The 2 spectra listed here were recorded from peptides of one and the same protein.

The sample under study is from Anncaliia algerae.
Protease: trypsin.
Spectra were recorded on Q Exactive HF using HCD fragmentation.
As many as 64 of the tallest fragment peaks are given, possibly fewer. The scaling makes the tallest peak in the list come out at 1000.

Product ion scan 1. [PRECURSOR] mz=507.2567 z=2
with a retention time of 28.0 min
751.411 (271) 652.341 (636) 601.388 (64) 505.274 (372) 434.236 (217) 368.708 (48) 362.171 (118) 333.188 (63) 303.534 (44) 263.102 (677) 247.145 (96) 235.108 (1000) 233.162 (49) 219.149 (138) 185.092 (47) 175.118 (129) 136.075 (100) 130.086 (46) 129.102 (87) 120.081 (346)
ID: DFVFATTGR
Confidence: near certain
Peak labels: 175.118 (y1), 333.188 (y3), 434.236 (y4), 505.274 (y5), 652.341 (y6), 751.411 (y7), 263.102 (b2), 362.171 (b3), 235.108 (a2), 219.149 (int FV-CO), 247.145 (int FV), 120.081 (imm. F)

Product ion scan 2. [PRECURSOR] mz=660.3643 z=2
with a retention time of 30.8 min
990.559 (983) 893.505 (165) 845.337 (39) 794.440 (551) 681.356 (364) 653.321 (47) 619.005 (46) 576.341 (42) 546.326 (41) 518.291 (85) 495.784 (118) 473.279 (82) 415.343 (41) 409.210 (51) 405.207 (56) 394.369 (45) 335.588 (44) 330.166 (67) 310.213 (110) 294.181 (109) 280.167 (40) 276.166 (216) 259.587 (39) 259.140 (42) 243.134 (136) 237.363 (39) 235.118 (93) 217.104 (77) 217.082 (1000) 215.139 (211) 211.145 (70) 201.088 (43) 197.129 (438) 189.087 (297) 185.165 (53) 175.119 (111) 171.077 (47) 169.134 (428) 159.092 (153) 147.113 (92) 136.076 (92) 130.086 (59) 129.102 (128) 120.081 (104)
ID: SEIPVIYIETR
Confidence: near certain
Peak labels: 175.119 (y1), 276.166 (y2), 405.207 (y3), 518.291 (y4), 681.356 (y5), 794.440 (y6), 893.505 (y7), 990.559 (y8), 495.784 (y8²⁺), 217.082 (b2), 330.166 (b3), 259.140 (y2-NH3), 409.210 (b4-H2O), 189.087 (a2), 169.134 (int PV-CO), 197.129 (int PV), 211.145 (int IP), 215.139 (int EI-CO), 243.134 (int EI), 310.213 (int IPV), 136.076 (imm. Y)

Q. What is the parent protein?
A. Ribosomal protein eL8/eL30/eS12/Gadd45 domain-containing protein (H312_00590, A0A059F4B9).

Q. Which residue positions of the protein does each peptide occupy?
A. SEIPVIYIETR (65-75), DFVFATTGR (95-103).

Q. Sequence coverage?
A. Residues covered: 20; residues in the protein: 118; coverage: 17%.